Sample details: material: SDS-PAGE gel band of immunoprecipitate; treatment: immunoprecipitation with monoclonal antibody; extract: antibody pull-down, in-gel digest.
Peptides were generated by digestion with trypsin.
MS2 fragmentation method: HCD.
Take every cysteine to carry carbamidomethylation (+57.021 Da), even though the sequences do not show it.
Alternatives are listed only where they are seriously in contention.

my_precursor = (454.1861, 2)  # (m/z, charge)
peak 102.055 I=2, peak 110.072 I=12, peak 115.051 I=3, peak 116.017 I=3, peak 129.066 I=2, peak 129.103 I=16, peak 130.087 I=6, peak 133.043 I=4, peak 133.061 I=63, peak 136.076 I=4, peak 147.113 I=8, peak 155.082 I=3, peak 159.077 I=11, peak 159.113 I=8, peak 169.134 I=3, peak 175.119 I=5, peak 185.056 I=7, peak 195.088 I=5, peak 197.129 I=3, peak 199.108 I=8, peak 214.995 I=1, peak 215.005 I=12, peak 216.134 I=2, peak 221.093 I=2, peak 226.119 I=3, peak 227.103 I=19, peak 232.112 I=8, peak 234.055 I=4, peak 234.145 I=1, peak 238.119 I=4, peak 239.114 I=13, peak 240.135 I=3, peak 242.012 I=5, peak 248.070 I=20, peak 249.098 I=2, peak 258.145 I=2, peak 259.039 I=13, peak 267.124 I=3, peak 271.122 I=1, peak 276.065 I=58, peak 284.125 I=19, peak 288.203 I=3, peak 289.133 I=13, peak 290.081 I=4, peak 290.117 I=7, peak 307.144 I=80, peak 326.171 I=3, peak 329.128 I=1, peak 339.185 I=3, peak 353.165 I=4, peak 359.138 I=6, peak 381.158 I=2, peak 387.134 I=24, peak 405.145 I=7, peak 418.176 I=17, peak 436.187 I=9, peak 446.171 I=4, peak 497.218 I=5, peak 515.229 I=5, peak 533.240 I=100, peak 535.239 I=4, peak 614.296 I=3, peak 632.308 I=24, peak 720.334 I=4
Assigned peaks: 147.113 = y1 | 307.144 = y2 | 436.187 = y3 | 533.240 = y4 | 267.124 = y4^2 | 632.308 = y5 | 276.065 = b2 | 129.103 = y1-18 | 130.087 = y1-17 | 289.133 = y2-18 | 290.117 = y2-17 | 418.176 = y3-18 | 515.229 = y4-18 | 614.296 = y5-18 | 248.070 = a2 | 169.134 = int VP-28 | 197.129 = int VP | 199.108 = int PE-28 | 227.103 = int PE | 290.081 = int EC | 326.171 = int VPE | 387.134 = int PEC | 102.055 = E immonium | 133.043 = C(cam) immonium
Call: DCVPECK
Reliability: 0.99
Competing matches: none
Elemental formula: C35H58N10O14S2
Error: +0.1 ppm
Matched intensity: 62%
Bond coverage: 5 of 6
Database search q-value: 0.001
Observed mass: 906.358 Da